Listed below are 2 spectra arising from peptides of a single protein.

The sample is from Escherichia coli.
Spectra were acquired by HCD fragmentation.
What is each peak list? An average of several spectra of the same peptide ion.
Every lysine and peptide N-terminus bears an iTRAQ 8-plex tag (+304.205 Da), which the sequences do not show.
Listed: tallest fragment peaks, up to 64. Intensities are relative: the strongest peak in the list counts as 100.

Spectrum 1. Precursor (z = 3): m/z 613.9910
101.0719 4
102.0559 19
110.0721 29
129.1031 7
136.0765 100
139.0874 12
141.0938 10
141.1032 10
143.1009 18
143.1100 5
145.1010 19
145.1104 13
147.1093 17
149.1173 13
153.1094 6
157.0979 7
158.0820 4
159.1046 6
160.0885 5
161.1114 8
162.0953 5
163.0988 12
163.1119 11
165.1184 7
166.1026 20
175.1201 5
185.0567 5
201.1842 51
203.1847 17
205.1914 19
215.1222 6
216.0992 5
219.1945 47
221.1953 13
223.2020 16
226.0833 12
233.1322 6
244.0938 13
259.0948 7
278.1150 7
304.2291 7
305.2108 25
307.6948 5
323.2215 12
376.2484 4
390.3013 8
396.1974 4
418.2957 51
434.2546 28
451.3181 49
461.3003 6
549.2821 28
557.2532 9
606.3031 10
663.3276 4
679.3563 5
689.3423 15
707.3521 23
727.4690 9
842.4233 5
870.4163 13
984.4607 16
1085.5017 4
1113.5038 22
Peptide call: EN[+0.9840]GTYNEIYK
Est. probability: 0.99
Other candidates: -
Fragment matches:
101.0719 4 unknown
102.0559 19 imm(E)
110.0721 29 unknown
129.1031 7 unknown
136.0765 100 imm(Y)
139.0874 12 unknown
141.0938 10 unknown
141.1032 10 unknown
143.1009 18 unknown
143.1100 5 unknown
145.1010 19 unknown
145.1104 13 unknown
147.1093 17 unknown
149.1173 13 unknown
153.1094 6 unknown
157.0979 7 unknown
158.0820 4 unknown
159.1046 6 unknown
160.0885 5 unknown
161.1114 8 unknown
162.0953 5 unknown
163.0988 12 unknown
163.1119 11 unknown
165.1184 7 unknown
166.1026 20 unknown
175.1201 5 unknown
185.0567 5 unknown
201.1842 51 unknown
203.1847 17 unknown
205.1914 19 unknown
215.1222 6 unknown
216.0992 5 unknown
219.1945 47 unknown
221.1953 13 unknown
223.2020 16 unknown
226.0833 12 unknown
233.1322 6 unknown
244.0938 13 unknown
259.0948 7 unknown
278.1150 7 unknown
304.2291 7 unknown
305.2108 25 tag ion
307.6948 5 y_2²⁺
323.2215 12 unknown
376.2484 4 unknown
390.3013 8 unknown
396.1974 4 unknown
418.2957 51 unknown
434.2546 28 b_1
451.3181 49 y_1
461.3003 6 unknown
549.2821 28 b_2
557.2532 9 unknown
606.3031 10 b_3
663.3276 4 unknown
679.3563 5 a_4
689.3423 15 b_4-H2O
707.3521 23 b_4
727.4690 9 y_3
842.4233 5 a_5
870.4163 13 b_5
984.4607 16 b_6
1085.5017 4 a_7
1113.5038 22 b_7

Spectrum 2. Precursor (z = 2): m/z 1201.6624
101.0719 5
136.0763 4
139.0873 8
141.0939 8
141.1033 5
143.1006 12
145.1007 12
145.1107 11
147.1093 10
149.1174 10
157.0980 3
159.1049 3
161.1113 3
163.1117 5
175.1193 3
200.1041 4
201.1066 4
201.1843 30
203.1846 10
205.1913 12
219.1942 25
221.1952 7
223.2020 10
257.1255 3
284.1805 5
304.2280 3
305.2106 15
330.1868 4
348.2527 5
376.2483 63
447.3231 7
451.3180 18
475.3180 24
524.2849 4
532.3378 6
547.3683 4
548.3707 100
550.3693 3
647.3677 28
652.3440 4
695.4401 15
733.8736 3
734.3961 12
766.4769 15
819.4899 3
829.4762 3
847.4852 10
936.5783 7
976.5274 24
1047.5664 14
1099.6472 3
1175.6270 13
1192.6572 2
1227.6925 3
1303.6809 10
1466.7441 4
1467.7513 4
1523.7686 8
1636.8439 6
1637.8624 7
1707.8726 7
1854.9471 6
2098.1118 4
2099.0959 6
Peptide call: AVGDSLEAQQYGIAFPK
Est. probability: 0.99
Other candidates: -
Fragment matches:
101.0719 5 imm(Q)
136.0763 4 imm(Y)
139.0873 8 unknown
141.0939 8 unknown
141.1033 5 unknown
143.1006 12 unknown
145.1007 12 unknown
145.1107 11 unknown
147.1093 10 unknown
149.1174 10 unknown
157.0980 3 internal-VG
159.1049 3 unknown
161.1113 3 unknown
163.1117 5 unknown
175.1193 3 unknown
200.1041 4 internal-AQ
201.1066 4 unknown
201.1843 30 unknown
203.1846 10 unknown
205.1913 12 unknown
219.1942 25 unknown
221.1952 7 unknown
223.2020 10 unknown
257.1255 3 internal-QQ
284.1805 5 unknown
304.2280 3 unknown
305.2106 15 tag ion
330.1868 4 unknown
348.2527 5 a_1
376.2483 63 b_1
447.3231 7 a_2
451.3180 18 y_1
475.3180 24 b_2
524.2849 4 unknown
532.3378 6 b_3
547.3683 4 unknown
548.3707 100 y_2
550.3693 3 unknown
647.3677 28 b_4
652.3440 4 unknown
695.4401 15 y_3
733.8736 3 unknown
734.3961 12 b_5
766.4769 15 y_4
819.4899 3 a_6
829.4762 3 b_6-H2O
847.4852 10 b_6
936.5783 7 y_6
976.5274 24 b_7
1047.5664 14 b_8
1099.6472 3 y_7
1175.6270 13 b_9
1192.6572 2 precursor-H2O²⁺
1227.6925 3 y_8
1303.6809 10 b_10
1466.7441 4 b_11
1467.7513 4 b_11 13C
1523.7686 8 b_12
1636.8439 6 b_13
1637.8624 7 b_13 13C
1707.8726 7 b_14
1854.9471 6 b_15
2098.1118 4 unknown
2099.0959 6 unknown

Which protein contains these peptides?
Glutamine-binding periplasmic protein (glnH, P0AEQ3).

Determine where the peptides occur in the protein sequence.
AVGDSLEAQQYGIAFPK (197-213), ENGTYNEIYK (231-240).

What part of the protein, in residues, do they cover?
That is 27 of 248 residues, so 11%.